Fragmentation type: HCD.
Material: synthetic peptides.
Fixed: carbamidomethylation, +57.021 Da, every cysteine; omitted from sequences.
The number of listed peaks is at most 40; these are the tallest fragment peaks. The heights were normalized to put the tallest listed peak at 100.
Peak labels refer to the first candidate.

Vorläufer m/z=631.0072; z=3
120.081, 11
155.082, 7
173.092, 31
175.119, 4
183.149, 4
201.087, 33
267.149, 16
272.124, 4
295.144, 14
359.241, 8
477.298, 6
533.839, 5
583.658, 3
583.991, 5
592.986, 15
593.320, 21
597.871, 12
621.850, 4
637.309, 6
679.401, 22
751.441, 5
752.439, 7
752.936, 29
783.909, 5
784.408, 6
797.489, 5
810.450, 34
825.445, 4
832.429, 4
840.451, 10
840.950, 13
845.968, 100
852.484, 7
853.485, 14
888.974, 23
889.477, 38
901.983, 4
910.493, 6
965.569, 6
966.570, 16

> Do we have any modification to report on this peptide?
Nope.

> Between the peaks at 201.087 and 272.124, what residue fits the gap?
Delta = 71.037; match: alanine (A) (residue mass 71.037).

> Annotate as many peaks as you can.
* 175.12 = y1+ +R
* 359.24 = y3+ +AL
* 797.49 = y7+
* 477.30 = y8++ +R
* 533.84 = y9++ +I
* 597.87 = y10++ +Q
* 679.40 = y11++ +Y
* 752.94 = y12++ +F
* 810.45 = y13++ +D
* 845.97 = y14++ +A
* 910.49 = y15++ +E
* 201.09 = b2+ +AE
* 272.12 = b3+ +A
* 901.98 = y15-NH3++
* 173.09 = a2+
* 120.08 = imm(F)

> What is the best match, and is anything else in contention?
AEADFYQIRPLLDALR
Estimated confidence: 99%
Next best: none close

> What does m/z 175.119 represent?
At m/z 175.119 the ion is y1+, which denotes the last residue (R), charge 1+.

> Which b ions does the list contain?
b2 and b3.